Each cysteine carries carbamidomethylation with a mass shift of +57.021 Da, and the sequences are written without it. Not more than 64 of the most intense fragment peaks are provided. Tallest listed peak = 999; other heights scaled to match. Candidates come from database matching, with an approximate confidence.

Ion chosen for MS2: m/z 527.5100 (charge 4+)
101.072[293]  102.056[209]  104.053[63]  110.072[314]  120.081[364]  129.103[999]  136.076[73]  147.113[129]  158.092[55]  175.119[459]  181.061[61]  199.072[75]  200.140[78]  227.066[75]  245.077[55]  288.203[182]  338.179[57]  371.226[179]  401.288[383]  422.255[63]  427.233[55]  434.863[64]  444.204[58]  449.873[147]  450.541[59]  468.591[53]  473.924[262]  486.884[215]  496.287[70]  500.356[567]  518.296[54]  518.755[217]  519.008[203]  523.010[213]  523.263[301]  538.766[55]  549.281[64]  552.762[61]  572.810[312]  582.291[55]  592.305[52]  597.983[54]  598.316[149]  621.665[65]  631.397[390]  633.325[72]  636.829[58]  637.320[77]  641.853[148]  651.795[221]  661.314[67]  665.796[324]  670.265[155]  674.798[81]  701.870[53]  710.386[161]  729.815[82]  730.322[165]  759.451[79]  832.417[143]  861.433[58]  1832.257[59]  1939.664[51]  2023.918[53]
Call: EDAKEDHERTHQMVLLR (confidence 90%)
Molecular formula: C87H143N29O30S | Monoisotopic mass: 2106.0276 Da | Mass error: -7.9 ppm | Intensity explained: 54% | Backbone bonds with an ion: 11 of 16 | Precursor neutral mass: 2106.011 Da | Residues whose order the peaks leave open: E1-D2, E5-D6, E8-H11
Peak labels: 101.072 Imm-Q | 102.056 a1 | 104.053 Imm-M | 110.072 Imm-H | 158.092 y1-NH3 | 175.119 y1 | 200.140 AK internal | 227.066 b2-H2O | 245.077 b2 | 288.203 y2 | 401.288 y3 | 444.204 b4 | 473.924 y11³⁺ | 500.356 y4 | 523.010 precursor-H2O⁴⁺ | 523.263 precursor-NH3⁴⁺ | 597.983 y14³⁺ | 621.665 y15³⁺ | 631.397 y5 | 641.853 y10²⁺ | 665.796 b11-H2O²⁺ | 670.265 b6-H2O | 674.798 b11²⁺ | 701.870 y11-NH3²⁺ | 710.386 y11²⁺ | 729.815 b12-H2O²⁺ | 730.322 b12-NH3²⁺ | 759.451 y6 | 832.417 y13²⁺

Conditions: The sample was taken from Homo sapiens. Experimental condition: material: peripheral blood mononuclear cells; treatment: inflammatory stimulation plus dexamethasone; extract: nuclear proteins; method: Q Exactive LC-MS/MS. Digestion: trypsin. Ion dissociation was performed by HCD.